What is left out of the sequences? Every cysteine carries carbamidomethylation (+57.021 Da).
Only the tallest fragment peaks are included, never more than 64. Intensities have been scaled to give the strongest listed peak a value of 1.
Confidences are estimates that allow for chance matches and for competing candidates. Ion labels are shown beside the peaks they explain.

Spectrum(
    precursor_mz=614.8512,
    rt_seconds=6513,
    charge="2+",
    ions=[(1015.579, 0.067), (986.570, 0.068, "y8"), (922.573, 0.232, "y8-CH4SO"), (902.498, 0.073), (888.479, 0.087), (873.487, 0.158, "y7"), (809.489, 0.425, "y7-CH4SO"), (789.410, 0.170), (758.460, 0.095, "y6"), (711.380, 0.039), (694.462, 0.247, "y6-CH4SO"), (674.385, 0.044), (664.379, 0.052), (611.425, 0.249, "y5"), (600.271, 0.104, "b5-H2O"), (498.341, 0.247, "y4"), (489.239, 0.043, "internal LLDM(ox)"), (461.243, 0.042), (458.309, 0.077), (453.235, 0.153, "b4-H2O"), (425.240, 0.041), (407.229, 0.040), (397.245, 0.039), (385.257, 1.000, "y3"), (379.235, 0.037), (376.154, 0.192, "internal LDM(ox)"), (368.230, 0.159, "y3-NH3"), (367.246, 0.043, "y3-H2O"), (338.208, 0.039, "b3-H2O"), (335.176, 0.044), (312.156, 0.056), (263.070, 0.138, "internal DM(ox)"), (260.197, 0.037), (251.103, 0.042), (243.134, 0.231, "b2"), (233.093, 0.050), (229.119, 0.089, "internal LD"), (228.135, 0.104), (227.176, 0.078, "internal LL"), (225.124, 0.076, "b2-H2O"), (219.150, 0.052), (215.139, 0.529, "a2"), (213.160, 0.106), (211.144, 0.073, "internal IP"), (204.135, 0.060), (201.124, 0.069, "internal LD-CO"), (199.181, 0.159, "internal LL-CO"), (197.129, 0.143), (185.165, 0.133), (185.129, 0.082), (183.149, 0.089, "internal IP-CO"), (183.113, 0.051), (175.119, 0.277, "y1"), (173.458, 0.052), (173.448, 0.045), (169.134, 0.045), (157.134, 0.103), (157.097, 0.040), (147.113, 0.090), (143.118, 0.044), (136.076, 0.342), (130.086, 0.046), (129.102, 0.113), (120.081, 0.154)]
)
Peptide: ELLDM(ox)LIPIR
Certainty: almost certain, 99%
Modified residues: oxidation on M5 | Monoisotopic mass: 1227.6897 Da | Matched intensity: 65% | From protein: Putative cysteine--tRNA ligase (HMPREF0397_0698, D5RBW3) | Organism: Fusobacterium nucleatum | Residues whose order the peaks leave open: E1-L2, P8-I9

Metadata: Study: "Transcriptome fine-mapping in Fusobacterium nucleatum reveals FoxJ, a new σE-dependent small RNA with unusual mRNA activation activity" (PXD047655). The sample was sourced from Fusobacterium nucleatum subsp. nucleatum ATCC 23726. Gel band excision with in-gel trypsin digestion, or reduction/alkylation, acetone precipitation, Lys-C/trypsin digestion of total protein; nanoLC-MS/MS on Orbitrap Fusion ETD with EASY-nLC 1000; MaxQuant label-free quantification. Proteins were digested with trypsin. Acquired on Orbitrap Fusion with HCD.